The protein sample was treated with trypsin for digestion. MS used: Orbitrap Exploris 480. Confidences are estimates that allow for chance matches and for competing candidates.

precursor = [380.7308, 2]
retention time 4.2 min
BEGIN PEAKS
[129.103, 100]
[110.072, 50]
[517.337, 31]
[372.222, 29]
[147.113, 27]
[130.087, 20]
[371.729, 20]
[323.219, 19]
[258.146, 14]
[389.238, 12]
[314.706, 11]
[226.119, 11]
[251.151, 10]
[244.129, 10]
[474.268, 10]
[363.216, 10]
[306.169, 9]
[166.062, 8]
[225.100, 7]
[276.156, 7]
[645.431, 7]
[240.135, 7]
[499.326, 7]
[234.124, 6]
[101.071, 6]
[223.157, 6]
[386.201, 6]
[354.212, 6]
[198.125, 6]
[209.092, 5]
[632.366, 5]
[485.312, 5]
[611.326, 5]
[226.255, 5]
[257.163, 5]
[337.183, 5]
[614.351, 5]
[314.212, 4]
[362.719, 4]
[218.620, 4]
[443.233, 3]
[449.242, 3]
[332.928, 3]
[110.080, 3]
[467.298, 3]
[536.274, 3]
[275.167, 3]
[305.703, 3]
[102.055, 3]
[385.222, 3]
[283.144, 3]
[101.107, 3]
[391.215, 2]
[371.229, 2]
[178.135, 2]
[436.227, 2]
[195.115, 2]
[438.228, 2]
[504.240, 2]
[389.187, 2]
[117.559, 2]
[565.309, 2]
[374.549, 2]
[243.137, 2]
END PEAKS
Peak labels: 147.113 y1 +K, 276.156 y2 +E, 389.238 y3 +L, 632.366 y6 +TAA, 372.222 b4, 485.312 b5 +L, 614.351 b6 +E, 129.103 y1-H2O, 130.087 y1-NH3, 258.146 y2-H2O, 371.229 y3-H2O, 354.212 b4-H2O, 467.298 b5-H2O, 101.107 a1, 371.729 parent-H2O++, 226.119 int TAA-H2O, 244.129 int TAA, 102.055 imm E
First choice: KTAALEK
Assignment confidence: more likely than not, 80%
Competing matches: KDGSLLK, less likely, 10%
The fragments do not clearly separate these candidates.